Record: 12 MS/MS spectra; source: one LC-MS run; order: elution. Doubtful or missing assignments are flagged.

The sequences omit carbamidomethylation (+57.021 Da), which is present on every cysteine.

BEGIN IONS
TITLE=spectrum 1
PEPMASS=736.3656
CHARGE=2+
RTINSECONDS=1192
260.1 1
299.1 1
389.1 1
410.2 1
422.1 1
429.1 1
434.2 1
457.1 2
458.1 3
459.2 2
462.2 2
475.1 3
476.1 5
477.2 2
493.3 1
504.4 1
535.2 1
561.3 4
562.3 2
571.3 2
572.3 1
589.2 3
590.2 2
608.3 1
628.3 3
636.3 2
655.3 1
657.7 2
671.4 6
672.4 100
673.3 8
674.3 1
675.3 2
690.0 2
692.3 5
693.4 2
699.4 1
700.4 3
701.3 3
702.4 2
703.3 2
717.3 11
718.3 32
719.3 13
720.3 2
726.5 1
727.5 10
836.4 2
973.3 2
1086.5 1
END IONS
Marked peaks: y4 (476.1); y4-H2O (458.1); y6-H2O (717.3); y6-NH3 (718.3); precursor-H2O^2 (727.5); y4 M+1 (477.2)
Possible peptides:
- EKQLHTVCEEAK	likely

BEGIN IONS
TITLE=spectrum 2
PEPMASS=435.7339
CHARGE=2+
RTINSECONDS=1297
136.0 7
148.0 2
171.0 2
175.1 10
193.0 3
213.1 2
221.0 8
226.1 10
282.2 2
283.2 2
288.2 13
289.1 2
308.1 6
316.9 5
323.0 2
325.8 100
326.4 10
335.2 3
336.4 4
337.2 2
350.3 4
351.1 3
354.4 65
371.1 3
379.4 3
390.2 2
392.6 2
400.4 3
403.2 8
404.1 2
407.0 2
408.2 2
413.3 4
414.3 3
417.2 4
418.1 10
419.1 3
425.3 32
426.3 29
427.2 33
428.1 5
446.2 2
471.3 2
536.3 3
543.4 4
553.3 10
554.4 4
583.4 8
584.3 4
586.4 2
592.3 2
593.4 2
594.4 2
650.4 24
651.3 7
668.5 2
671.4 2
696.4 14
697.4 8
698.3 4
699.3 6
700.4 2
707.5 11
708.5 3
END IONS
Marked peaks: y1 (175.1); y2 (288.2); y3 (425.3); y4 (553.3); y5 (650.4); y5^2 (325.8); y6 (707.5); y6^2 (354.4); b2 (221.0); b4 (446.2); b5 (583.4); b6 (696.4); y3-NH3 (408.2); precursor-H2O^2 (427.2); y4 M+1 (554.4); b5 M+1 (584.3); y5 M+1 (651.3); b6 M+1 (697.4); y6 M+1 (708.5)
Possible peptides:
- YGPQHIR	very likely
Mods: none

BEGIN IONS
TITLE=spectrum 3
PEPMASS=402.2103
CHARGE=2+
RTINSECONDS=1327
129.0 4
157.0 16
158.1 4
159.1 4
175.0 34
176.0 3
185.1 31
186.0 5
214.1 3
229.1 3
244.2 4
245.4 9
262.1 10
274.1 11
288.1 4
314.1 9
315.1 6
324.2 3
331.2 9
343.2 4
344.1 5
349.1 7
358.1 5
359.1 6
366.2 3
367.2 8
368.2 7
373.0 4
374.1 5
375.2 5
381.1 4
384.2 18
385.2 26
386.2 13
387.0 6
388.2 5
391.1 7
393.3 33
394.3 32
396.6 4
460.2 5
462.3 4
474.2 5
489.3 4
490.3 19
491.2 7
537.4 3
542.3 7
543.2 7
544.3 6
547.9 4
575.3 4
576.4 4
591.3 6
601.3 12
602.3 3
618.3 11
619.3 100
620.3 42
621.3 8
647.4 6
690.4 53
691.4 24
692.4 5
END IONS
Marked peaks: y2 (262.1); y3 (391.1); y4 (490.3); y5 (619.3); y6 (690.4); b2 (185.1); b3 (314.1); b5 (542.3); y2-H2O (244.2); y3-NH3 (374.1); y5-H2O (601.3); a2 (157.0); a4 (385.2); precursor-H2O^2 (393.3); y4 M+1 (491.2); y5 M+1 (620.3); y6 M+1 (691.4)
Possible peptides:
- IAEVEDK	very likely
Mods: none

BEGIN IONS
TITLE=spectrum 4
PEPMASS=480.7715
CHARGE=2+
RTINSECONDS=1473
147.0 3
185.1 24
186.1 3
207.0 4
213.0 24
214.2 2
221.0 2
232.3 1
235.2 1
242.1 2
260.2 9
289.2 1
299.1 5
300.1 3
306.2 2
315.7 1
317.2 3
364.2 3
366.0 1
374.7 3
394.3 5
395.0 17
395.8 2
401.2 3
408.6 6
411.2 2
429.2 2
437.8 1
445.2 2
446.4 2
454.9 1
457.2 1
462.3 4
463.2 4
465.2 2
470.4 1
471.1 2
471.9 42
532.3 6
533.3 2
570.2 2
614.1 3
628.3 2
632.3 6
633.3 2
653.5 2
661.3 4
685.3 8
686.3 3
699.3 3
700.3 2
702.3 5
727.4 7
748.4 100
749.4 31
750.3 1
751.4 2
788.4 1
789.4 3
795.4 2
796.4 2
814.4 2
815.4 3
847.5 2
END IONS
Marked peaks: y1 (147.0); y5 (532.3); y6 (661.3); y7 (748.4); y7^2 (374.7); b2 (213.0); b3 (300.1); b4 (429.2); a2 (185.1); precursor-H2O^2 (471.9); y5 M+1 (533.3); y7 M+1 (749.4)
Possible peptides:
- LVSEGQTVK	very likely
Mods: none

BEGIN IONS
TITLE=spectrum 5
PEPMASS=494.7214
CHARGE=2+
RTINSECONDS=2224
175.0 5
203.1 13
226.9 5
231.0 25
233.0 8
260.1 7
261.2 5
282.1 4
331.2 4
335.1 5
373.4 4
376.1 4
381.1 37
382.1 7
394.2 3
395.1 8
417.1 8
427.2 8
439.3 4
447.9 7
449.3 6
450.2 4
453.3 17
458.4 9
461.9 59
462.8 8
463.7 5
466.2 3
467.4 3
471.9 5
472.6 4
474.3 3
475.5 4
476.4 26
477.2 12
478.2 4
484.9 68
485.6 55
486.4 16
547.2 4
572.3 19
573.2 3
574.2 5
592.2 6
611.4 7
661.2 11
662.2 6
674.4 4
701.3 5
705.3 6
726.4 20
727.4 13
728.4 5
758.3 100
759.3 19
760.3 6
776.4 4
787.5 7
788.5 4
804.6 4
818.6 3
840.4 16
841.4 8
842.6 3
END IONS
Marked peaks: y1 (175.0); y3 (484.9); y4 (572.3); y5 (701.3); y6 (758.3); b2 (231.0); b4 (417.1); a2 (203.1); a3 (260.1); y4 M+1 (573.2); y6 M+1 (759.3)
Possible peptides:
- TEGESFYR	likely

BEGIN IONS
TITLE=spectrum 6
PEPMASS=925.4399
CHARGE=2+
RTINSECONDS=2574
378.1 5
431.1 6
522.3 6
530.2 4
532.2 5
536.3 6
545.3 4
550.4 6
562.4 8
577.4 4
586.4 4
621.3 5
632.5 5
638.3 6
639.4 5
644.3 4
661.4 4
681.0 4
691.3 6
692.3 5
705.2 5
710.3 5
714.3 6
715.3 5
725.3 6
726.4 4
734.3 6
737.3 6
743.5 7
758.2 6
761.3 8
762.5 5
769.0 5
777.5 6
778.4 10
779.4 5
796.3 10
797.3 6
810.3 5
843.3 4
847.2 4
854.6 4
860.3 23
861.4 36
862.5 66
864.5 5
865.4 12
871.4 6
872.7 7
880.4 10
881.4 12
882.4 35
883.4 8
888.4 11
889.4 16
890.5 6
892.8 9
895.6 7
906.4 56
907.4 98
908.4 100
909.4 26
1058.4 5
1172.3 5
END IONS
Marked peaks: -
Possible peptides: not identified

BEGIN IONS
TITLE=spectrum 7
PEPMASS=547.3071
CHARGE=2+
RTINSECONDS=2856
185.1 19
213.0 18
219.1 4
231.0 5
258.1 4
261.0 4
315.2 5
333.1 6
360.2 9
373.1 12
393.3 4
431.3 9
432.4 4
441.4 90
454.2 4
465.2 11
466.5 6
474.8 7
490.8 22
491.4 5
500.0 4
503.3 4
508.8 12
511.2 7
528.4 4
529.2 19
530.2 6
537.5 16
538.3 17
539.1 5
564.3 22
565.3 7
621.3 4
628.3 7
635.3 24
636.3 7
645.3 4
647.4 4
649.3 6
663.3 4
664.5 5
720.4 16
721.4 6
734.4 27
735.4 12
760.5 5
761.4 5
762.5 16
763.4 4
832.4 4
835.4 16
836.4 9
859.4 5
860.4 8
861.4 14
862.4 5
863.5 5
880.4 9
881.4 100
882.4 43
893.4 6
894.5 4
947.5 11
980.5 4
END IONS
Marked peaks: y5 (635.3); y6 (734.4); y7 (881.4); y7^2 (441.4); y8 (980.5); y8^2 (490.8); b2 (213.0); b3 (360.2); b7 (832.4); b8 (947.5); y4-H2O (503.3); a2 (185.1); a4 (431.3); precursor-H2O^2 (538.3); y5 M+1 (636.3); y6 M+1 (735.4); y7 M+1 (882.4)
Possible peptides:
- IVFVNKMDK	near certain
Mods: none

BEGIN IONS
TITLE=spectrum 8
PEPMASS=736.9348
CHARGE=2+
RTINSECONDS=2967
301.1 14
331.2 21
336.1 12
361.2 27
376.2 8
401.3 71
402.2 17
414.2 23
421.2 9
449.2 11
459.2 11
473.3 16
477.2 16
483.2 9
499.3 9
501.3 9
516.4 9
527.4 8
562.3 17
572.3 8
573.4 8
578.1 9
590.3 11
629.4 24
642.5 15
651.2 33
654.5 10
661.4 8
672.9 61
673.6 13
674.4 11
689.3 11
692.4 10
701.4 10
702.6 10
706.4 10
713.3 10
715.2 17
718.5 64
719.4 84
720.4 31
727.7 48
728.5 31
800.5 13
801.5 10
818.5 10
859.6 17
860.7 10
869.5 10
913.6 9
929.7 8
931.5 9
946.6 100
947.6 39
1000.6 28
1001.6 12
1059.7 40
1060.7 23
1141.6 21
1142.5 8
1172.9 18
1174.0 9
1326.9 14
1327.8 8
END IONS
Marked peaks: y3 (376.2); y4 (473.3); y5 (629.4); y6 (728.5); y7 (859.6); y8 (946.6); y9 (1059.7); y11^2 (651.2); b3 (301.1); b4 (414.2); b5 (527.4); b9 (1000.6); b12 (1326.9); a5 (499.3); precursor-H2O^2 (727.7); y7 M+1 (860.7); y8 M+1 (947.6); b9 M+1 (1001.6); y9 M+1 (1060.7); b12 M+1 (1327.8)
Possible peptides:
- TAQLISMVRPTKK	near certain
Mods: none

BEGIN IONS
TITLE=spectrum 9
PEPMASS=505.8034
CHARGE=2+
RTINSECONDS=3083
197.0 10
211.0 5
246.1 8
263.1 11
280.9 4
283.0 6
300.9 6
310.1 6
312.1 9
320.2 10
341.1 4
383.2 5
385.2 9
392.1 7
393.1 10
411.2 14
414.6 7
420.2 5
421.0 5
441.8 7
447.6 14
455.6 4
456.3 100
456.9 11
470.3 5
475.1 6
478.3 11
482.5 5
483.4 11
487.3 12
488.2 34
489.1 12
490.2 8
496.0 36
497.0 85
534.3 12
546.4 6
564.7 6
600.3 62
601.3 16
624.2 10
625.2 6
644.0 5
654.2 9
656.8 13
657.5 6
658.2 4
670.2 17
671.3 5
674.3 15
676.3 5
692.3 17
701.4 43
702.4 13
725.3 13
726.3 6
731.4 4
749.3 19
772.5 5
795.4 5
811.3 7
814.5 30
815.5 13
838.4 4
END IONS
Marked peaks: -
Possible peptides: no confident match

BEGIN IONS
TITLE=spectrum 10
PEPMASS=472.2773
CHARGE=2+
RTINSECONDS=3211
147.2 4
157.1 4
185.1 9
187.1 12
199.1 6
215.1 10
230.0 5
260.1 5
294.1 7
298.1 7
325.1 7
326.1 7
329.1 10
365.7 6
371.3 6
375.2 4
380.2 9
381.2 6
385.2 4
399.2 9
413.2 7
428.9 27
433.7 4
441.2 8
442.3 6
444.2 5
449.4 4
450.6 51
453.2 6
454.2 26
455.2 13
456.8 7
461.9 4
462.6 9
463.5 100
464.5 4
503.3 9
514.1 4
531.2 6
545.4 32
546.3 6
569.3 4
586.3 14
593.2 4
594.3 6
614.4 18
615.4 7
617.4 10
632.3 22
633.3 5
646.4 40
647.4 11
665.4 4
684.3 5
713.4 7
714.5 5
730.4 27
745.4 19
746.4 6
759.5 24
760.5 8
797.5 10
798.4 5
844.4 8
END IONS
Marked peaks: y1 (147.2); y3 (375.2); y5 (545.4); y6 (646.4); y7 (759.5); y7^2 (380.2); y8^2 (428.9); b2 (185.1); b3 (298.1); b4 (399.2); b6 (569.3); b8 (797.5); a2 (157.1); precursor-H2O^2 (463.5); y5 M+1 (546.3); y6 M+1 (647.4); y7 M+1 (760.5); b8 M+1 (798.4)
Possible peptides:
- SPITGIVEK	very likely
Mods: none

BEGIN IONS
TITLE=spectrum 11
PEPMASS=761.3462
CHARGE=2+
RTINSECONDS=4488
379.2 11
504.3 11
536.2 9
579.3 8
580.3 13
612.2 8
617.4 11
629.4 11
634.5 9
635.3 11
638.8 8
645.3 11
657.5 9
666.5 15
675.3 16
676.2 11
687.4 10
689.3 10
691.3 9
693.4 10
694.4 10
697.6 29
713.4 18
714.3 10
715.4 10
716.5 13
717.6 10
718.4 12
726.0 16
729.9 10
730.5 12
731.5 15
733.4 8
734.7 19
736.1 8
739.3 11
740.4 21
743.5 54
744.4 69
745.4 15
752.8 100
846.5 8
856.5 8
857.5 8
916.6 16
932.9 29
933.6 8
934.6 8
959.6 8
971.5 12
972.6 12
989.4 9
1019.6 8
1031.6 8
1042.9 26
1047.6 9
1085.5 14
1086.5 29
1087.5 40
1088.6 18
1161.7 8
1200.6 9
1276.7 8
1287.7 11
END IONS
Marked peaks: -
Possible peptides: no reliable match

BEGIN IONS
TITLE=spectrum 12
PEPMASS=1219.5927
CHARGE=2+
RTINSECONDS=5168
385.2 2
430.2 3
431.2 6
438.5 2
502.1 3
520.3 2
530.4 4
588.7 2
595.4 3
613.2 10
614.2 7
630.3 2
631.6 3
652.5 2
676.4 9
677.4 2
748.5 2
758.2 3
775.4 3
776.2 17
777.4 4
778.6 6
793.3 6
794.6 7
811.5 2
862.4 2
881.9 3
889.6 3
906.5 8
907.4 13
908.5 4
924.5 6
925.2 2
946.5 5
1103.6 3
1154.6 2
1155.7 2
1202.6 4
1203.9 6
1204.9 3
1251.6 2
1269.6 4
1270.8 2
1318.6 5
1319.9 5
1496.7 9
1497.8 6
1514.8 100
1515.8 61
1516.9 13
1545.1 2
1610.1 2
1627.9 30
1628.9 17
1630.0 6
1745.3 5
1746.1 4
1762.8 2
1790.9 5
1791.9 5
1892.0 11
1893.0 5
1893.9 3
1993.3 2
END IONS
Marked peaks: y6 (676.4); y7 (775.4); y8 (889.6); y9 (946.5); y12 (1318.6); y14 (1514.8); y15 (1627.9); y16 (1790.9); y17 (1892.0); y21^2 (1155.7); b7 (811.5); b8 (924.5); b16 (1762.8); y14-H2O (1496.7); b4-H2O (430.2); b4-NH3 (431.2); b5-NH3 (530.4); b6-H2O (630.3); b7-H2O (793.3); b8-H2O (906.5); b8-NH3 (907.4); b10-NH3 (1103.6); y6 M+1 (677.4); b8-NH3 M+1 (908.5); y14 M+1 (1515.8); y15 M+1 (1628.9); y16 M+1 (1791.9); y17 M+1 (1893.0)
Possible peptides:
- QGFDVTYLPVDEQGNVSLDDVK	near certain
Mods: none

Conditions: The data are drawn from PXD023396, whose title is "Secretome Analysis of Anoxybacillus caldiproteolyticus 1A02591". Species of origin: Thermaerobacillus caldiproteolyticus. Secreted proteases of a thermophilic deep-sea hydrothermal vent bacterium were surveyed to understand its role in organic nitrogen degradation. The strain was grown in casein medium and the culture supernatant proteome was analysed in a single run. Culture supernatant after 12 h at 55°C in casein medium; proteins precipitated with TCA/acetone, denatured in guanidine-HCl, reduced, alkylated, trypsin digested, ZipTip C18 desalted; LC-MS/MS on LTQ Orbitrap Elite. Experimental condition: strain: 1A02591; material: culture supernatant (secretome); medium: casein medium (0.3% casein, 0.2% yeast extract, artificial seawater, pH 7.5); time: 12 h growth at 55°C; extract: TCA/acetone precipitated proteins, trypsin digest; genome: JAEILW000000000. Protease for the digest: trypsin. The peptide ions were fragmented by CID; the mass spectrometer was LTQ Orbitrap Elite. Fragments were measured at unit resolution, so match them within 0.5 m/z.